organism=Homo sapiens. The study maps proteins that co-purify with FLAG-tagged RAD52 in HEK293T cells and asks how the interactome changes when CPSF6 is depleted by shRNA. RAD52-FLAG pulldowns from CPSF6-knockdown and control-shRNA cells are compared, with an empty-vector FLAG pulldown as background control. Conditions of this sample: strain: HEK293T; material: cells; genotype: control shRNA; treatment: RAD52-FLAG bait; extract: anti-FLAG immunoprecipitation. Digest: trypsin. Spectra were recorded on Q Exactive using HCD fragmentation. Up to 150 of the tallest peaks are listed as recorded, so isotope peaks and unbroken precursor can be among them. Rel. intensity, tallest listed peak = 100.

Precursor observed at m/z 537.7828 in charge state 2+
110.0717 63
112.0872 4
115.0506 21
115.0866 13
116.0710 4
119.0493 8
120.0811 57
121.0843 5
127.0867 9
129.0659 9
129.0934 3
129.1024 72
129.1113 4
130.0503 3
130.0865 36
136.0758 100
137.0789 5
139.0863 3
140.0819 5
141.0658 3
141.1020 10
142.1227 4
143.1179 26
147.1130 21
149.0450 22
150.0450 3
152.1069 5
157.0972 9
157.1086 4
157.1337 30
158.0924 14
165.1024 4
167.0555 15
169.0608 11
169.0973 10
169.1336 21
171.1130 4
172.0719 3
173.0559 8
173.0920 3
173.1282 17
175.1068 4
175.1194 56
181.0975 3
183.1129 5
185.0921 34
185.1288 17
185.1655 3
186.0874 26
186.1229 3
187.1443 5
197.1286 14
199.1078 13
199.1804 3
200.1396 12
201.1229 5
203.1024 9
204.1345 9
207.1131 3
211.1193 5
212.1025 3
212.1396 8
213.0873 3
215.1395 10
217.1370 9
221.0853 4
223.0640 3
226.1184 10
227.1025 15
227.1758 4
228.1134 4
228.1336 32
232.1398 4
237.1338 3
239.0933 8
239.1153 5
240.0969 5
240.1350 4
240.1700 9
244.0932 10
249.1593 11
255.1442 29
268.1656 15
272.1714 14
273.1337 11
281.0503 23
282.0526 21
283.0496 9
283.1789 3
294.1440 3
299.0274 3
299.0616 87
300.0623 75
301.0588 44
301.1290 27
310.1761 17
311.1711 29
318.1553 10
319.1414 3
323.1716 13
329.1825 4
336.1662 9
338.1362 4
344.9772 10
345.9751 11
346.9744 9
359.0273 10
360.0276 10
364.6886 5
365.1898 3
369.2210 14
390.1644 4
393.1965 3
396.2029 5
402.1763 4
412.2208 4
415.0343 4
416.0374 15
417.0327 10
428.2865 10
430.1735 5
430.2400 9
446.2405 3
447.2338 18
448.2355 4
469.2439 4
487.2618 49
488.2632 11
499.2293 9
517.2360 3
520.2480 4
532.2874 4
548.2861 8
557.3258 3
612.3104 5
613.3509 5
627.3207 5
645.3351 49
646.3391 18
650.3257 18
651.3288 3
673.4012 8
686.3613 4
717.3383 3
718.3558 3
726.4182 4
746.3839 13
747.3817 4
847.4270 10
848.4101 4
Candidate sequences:
#1 [Carbamyl]-ALTTPTHYK	85%
Mods: carbamylation on the N-terminus
Chemical formula: C48H75N13O15
Theoretical neutral mass: 1073.5506 Da
Explained intensity: 31%
Backbone bonds with an ion: 8 of 8
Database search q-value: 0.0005
Source protein: Nuclear pore complex protein Nup98-Nup96 (NUP98, P52948)
Species: Homo sapiens
Residues whose order the peaks leave open: none
Peak annotations:
147.1130 → y_1
310.1761 → y_2
447.2338 → y_3
548.2861 → y_4
645.3351 → y_5
323.1716 → y_5²⁺
746.3839 → y_6
847.4270 → y_7
115.0506 → b_1
228.1336 → b_2
329.1825 → b_3
129.1024 → y_1-H2O
130.0865 → y_1-NH3
627.3207 → y_5-H2O
364.6886 → y_6-H2O²⁺
311.1711 → b_3-H2O
412.2208 → b_4-H2O
200.1396 → a_2
318.1553 → internal PTH-H2O
336.1662 → internal PTH
402.1763 → internal THY
499.2293 → internal PTHY
110.0717 → immonium H
136.0758 → immonium Y
137.0789 → immonium Y isotope
365.1898 → y_6-H2O²⁺ isotope
448.2355 → y_3 isotope
646.3391 → y_5 isotope
747.3817 → y_6 isotope